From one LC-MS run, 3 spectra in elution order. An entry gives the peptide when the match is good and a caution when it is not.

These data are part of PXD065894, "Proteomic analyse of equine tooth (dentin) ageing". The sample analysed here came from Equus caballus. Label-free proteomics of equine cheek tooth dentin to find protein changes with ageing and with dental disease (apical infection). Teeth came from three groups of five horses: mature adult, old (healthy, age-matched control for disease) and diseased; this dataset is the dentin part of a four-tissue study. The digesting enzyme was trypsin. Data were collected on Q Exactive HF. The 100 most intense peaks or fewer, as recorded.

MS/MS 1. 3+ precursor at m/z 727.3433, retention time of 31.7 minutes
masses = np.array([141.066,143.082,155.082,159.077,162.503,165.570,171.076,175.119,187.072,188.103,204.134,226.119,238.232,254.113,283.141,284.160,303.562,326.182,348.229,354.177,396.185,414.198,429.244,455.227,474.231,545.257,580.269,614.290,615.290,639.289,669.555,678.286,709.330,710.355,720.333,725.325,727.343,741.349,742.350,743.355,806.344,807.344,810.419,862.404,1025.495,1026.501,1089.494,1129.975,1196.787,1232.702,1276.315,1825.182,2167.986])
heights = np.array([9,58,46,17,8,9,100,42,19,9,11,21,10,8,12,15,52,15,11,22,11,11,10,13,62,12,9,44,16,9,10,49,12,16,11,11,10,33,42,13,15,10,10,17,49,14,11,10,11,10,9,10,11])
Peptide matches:
  GPAGAP(+15.99)GPP(+15.99)GAAGTP(+15.99)GLQGM(+15.99)P(+15.99)GER [doubtful]
Interpreted peaks: 155.082 is b2+ | 175.119 is y1+ | 226.119 is b3+ | 283.141 is b4+ | 284.160 is internal-P(+15.99)GL | 326.182 is a5+ | 354.177 is b5+ | 474.231 is y4+ | 545.257 is y10++ | 614.290 is y6-CH4SO+ | 615.290 is y6-CH4SO+ isotope | 678.286 is y6+ | 727.343 is prec+++ | 742.350 is y7-CH4SO+ | 743.355 is y7-CH4SO+ isotope | 806.344 is y7+ | 807.344 is y7+ isotope | 862.404 is b11+ | 1025.495 is y10-CH4SO+ | 1026.501 is y10-CH4SO+ isotope | 1089.494 is y10+

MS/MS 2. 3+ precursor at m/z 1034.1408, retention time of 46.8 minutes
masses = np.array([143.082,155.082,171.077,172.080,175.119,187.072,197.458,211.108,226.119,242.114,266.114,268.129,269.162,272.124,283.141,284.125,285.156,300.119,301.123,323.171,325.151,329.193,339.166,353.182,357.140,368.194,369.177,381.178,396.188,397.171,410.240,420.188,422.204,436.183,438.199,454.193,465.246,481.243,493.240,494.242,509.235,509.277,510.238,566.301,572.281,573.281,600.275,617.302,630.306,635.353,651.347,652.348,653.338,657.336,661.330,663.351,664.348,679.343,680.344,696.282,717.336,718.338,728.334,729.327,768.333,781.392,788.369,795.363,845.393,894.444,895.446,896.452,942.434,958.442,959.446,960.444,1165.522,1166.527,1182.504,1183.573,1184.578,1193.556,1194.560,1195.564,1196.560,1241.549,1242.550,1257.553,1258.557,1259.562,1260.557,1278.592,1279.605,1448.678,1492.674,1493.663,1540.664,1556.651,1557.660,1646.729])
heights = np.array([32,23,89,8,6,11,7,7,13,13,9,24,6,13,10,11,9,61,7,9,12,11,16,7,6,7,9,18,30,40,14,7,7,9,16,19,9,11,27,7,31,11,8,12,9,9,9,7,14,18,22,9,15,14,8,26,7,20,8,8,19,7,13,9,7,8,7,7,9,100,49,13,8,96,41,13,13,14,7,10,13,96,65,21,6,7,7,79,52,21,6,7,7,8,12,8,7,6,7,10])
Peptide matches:
  GLP(+15.99)GPP(+15.99)GAP(+15.99)GPQGFQGPPGEP(+15.99)GEP(+15.99)GASGP(+15.99)MGPR [doubtful]
  GLP(+15.99)GPP(+15.99)GAPGPQGFQGPP(+15.99)GEP(+15.99)GEP(+15.99)GASGP(+15.99)MGPR [doubtful]
Interpreted peaks, assuming the first: 175.119 is y1+ | 242.114 is internal-P(+15.99)GA | 266.114 is internal-PGE-H2O | 268.129 is internal-P(+15.99)GP | 283.141 is internal-GPQ | 284.125 is internal-PGE | 300.119 is internal-GEP(+15.99) | 301.123 is internal-GEP(+15.99) isotope | 323.171 is b4-H2O+ | 325.151 is internal-GPP(+15.99)G | 329.193 is y3+ | 339.166 is internal-PP(+15.99)GA | 357.140 is internal-GEP(+15.99)G | 381.178 is internal-P(+15.99)GPP(+15.99) | 396.188 is internal-P(+15.99)GPQ | 397.171 is internal-PGEP(+15.99) | 438.199 is internal-P(+15.99)GPP(+15.99)G | 454.193 is internal-PGEP(+15.99)G | 509.235 is internal-P(+15.99)GPP(+15.99)GA | 510.238 is internal-P(+15.99)GPP(+15.99)GA isotope | 573.281 is y5+ | 600.275 is internal-P(+15.99)GPQGF | 630.306 is y6+ | 651.347 is a8+ | 652.348 is a8+ isotope | 661.330 is b8-H2O+ | 679.343 is b8+ | 680.344 is b8+ isotope | 717.336 is y7+ | 718.338 is y7+ isotope | 788.369 is y8+ | 845.393 is y9+ | 958.442 is y10+ | 959.446 is y10+ isotope | 960.444 is y10+ 2nd isotope | 1257.553 is y13+ | 1258.557 is y13+ isotope | 1259.562 is y13+ 2nd isotope | 1260.557 is y13+ 3rd isotope | 1540.664 is y16+

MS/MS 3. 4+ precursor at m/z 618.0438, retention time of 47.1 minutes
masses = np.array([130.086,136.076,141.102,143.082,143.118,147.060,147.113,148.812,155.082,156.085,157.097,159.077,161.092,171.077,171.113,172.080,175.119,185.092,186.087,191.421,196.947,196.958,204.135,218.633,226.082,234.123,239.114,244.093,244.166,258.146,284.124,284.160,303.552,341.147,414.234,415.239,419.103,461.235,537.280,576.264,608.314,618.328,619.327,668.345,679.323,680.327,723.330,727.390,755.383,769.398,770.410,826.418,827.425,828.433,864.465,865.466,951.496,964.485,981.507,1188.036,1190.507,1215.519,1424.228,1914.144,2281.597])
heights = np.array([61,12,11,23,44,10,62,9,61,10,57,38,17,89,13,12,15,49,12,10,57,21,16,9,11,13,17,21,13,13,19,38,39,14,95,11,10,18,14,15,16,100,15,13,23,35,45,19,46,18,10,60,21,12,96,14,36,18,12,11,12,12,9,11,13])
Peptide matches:
  GTLAH(+57.02)AFAPGEGLGGDTHFDNAEK [doubtful]
Interpreted peaks: 130.086 is y1-NH3+ | 147.113 is y1+ | 159.077 is b2+ | 226.082 is internal-GEG-H2O | 244.093 is internal-GEG | 244.166 is a3+ | 258.146 is y2-H2O+ | 284.124 is internal-PGE | 341.147 is internal-PGEG | 461.235 is y4+ | 537.280 is b5+ | 576.264 is y5+ | 608.314 is b6+ | 723.330 is y6+ | 727.390 is a7+ | 755.383 is b7+ | 826.418 is b8+ | 827.425 is b8+ isotope | 828.433 is b8+ 2nd isotope | 1190.507 is y11+